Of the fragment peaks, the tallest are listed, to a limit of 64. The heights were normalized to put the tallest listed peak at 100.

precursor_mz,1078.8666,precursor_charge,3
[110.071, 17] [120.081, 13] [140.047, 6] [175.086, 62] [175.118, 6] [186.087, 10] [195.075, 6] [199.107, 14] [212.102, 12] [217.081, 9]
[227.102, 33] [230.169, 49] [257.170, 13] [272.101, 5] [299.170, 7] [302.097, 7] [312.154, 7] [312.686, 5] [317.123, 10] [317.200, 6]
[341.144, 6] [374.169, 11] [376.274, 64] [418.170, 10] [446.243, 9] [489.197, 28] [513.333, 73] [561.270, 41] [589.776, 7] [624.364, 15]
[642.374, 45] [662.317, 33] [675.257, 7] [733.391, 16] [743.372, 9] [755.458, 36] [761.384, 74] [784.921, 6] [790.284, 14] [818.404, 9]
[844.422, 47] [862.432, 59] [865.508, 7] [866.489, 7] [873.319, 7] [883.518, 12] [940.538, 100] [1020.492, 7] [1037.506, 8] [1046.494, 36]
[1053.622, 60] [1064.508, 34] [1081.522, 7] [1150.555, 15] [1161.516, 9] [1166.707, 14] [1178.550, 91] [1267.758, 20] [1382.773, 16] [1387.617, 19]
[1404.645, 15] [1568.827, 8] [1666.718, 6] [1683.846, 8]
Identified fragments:
- imm(H), 110.07
- imm(F), 120.08
- int(GQ), 186.09
- int(PE-CO), 199.11
- int(NP), 212.10
- int(DT), 217.08
- int(PE), 227.10
- tag ion, 230.17
- y2²⁺, 257.17
- int(LGQ), 299.17
- int(DGE), 302.10
- y3-H2O²⁺, 312.69
- int(W[+15.9949]N), 317.12
- b1, 317.20
- int(NPE), 341.14
- int(PEF), 374.17
- y1, 376.27
- int(TW[+15.9949]N), 418.17
- b2, 446.24
- int(PEFD), 489.20
- y2, 513.33
- b3, 561.27
- y3-H2O, 624.36
- y3, 642.37
- b4, 662.32
- int(PEFDGE), 675.26
- a5, 733.39
- b5-H2O, 743.37
- y4, 755.46
- b5, 761.38
- y12²⁺, 784.92
- b6-H2O, 844.42
- b6, 862.43
- y5-H2O, 865.51
- y5-NH3, 866.49
- y5, 883.52
- y6, 940.54
- b7-H2O, 1046.49
- y7, 1053.62
- b7, 1064.51
- a8, 1150.56
- b8-NH3, 1161.52
- y8, 1166.71
- b8, 1178.55
- y9, 1267.76
- y10, 1382.77
- b10-NH3, 1387.62
- b10, 1404.65
Peptide: [+229.1629]-SEDTVTW[+15.9949]NPEFDGEDTLLGQIEHK[+229.1629]
Conf.: 0.90
Other possibilities: n/a
Modifications: a TMT 6/10/11-plex tag on the N-terminus, oxidation on W7 and a TMT 6/10/11-plex tag on K24; Precursor error: +0.3 ppm; Explained intensity: 88%; Backbone bonds with an ion: 20 of 23; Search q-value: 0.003; Measured neutral mass: 3233.578 Da; Order not fixed by the main ion series: P9-E10, F11-D12, G13-E14

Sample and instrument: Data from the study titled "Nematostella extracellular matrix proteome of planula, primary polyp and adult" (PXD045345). The sample derives from Nematostella vectensis. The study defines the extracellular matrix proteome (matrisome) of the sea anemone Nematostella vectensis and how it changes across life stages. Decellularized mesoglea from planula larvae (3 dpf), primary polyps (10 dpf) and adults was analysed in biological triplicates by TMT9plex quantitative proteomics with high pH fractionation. Sample conditions: material: decellularized mesoglea (extracellular matrix). The proteins had been digested by trypsin. Spectra from Q Exactive.